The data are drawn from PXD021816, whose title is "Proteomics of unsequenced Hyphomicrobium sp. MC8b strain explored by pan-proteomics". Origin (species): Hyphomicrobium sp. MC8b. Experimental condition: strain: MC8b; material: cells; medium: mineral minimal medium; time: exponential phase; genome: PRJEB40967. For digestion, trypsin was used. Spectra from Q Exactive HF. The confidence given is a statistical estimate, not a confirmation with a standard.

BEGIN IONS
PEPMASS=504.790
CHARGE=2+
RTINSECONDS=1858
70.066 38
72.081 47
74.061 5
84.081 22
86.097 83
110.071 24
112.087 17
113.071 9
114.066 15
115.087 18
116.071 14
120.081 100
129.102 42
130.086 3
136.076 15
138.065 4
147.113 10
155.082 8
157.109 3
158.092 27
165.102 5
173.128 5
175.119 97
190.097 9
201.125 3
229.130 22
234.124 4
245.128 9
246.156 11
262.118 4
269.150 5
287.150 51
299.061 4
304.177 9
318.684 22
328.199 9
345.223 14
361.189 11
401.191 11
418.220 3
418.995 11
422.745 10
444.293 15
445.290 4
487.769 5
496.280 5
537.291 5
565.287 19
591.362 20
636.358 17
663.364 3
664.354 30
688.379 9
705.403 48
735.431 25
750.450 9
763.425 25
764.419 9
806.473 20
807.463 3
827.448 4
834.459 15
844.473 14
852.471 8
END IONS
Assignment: FRNFVVAR (prob. 99%)
Molecular formula: C47H73N15O10 | Matched intensity: 61% | Cleavages seen: 6 of 7 | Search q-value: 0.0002
Identified fragments: imm(V) (72.081) | imm(R-NH3) (112.087) | imm(F) (120.081) | y_1-H2O (157.109) | y_1-NH3 (158.092) | y_1 (175.119) | y_2-NH3 (229.130) | internal-NF-CO (234.124) | y_2 (246.156) | internal-NF (262.118) | b_2-NH3 (287.150) | b_2 (304.177) | y_3-NH3 (328.199) | y_3 (345.223) | internal-NFV (361.189) | b_3-NH3 (401.191) | b_3 (418.220) | y_7-NH3 2+ (422.745) | y_4 (444.293) | parent-NH3 2+ (496.280) | a_4 (537.291) | b_4 (565.287) | y_5 (591.362) | a_5 (636.358) | b_5 (664.354) | y_6-NH3 (688.379) | y_6 (705.403) | a_6 (735.431) | b_6 (763.425) | b_7 (834.459) | y_7-NH3 (844.473)